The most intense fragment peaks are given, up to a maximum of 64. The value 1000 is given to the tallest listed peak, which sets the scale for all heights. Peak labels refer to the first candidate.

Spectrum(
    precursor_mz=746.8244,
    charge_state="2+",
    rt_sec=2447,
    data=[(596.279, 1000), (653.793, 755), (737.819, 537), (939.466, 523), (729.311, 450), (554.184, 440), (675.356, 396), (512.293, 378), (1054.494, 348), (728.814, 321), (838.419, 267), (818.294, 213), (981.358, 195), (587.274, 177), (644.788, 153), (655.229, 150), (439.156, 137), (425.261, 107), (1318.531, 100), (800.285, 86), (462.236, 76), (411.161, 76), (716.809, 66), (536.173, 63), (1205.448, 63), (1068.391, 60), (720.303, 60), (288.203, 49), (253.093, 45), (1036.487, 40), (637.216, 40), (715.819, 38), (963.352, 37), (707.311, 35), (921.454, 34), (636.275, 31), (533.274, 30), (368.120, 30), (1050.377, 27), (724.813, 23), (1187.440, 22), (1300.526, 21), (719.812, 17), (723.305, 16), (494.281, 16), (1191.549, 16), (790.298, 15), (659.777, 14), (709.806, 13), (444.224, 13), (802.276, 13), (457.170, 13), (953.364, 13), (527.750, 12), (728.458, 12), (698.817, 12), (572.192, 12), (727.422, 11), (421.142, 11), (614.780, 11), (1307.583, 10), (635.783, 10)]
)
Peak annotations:
288.203 → y2 +IR
425.261 → y3 +H
512.293 → y4 +S
675.356 → y5 +Y
838.419 → y6 +Y
939.466 → y7 +T
1054.494 → y8 +D
527.750 → y8 2+
1191.549 → y9 +H
596.279 → y9 2+
653.793 → y10 2+ +D
439.156 → b4
554.184 → b5 +D
655.229 → b6 +T
818.294 → b7 +Y
981.358 → b8 +Y
1068.391 → b9 +S
1205.448 → b10 +H
1318.531 → b11 +I
494.281 → y4-H2O
921.454 → y7-H2O
1036.487 → y8-H2O
587.274 → y9-H2O 2+
644.788 → y10-H2O 2+
709.806 → y11-NH3 2+
421.142 → b4-H2O
536.173 → b5-H2O
637.216 → b6-H2O
800.285 → b7-H2O
963.352 → b8-H2O
1050.377 → b9-H2O
1187.440 → b10-H2O
1300.526 → b11-H2O
411.161 → a4
790.298 → a7
953.364 → a8
737.819 → precursor-H2O 2+
253.093 → int(DH)
368.120 → int(DHD)
Likeliest peptide: GEDHDTYYSHIR
Probability: 99%
Formula: C64H89N19O23 | Intensity explained: 84% | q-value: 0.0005 | Neutral mass: 1491.634 Da | Residues the ladder does not order: G1-E2

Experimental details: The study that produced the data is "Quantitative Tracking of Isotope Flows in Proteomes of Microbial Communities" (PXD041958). The sample: organism: acid mine drainage microbial community; material: biofilm; time: time point 0; setting: laboratory bioreactor, 40 °C, aerobic. Enzymatic digestion was performed using trypsin. Peptides were fragmented with CID and the spectra were recorded on LTQ Orbitrap Velos.